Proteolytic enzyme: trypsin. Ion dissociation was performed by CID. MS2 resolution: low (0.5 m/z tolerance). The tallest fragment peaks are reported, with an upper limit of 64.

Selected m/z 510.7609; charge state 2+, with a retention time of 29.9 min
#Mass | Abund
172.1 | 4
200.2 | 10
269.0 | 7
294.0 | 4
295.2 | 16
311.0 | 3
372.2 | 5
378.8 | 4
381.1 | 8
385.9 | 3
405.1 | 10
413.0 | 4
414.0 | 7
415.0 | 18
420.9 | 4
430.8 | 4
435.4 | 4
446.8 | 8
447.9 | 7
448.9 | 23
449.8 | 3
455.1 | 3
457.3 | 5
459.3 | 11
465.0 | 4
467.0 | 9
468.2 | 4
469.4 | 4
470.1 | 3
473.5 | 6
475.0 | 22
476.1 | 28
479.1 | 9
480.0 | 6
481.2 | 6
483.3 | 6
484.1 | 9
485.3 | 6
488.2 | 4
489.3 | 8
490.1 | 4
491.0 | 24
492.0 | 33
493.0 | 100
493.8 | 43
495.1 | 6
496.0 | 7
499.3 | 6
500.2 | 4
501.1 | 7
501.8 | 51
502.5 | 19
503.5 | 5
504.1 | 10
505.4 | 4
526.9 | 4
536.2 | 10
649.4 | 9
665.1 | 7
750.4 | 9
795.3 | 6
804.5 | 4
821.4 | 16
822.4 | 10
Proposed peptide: (cam)-AAATLMTER (moderate)
Assigned peaks:
m/z 405.1: y3
m/z 536.2: y4
m/z 649.4: y5
m/z 750.4: y6
m/z 821.4: y7
m/z 200.2: b2
m/z 372.2: b4
m/z 804.5: y7-17
m/z 172.1: a2
m/z 501.8: prec-18(2+)
m/z 822.4: y7+i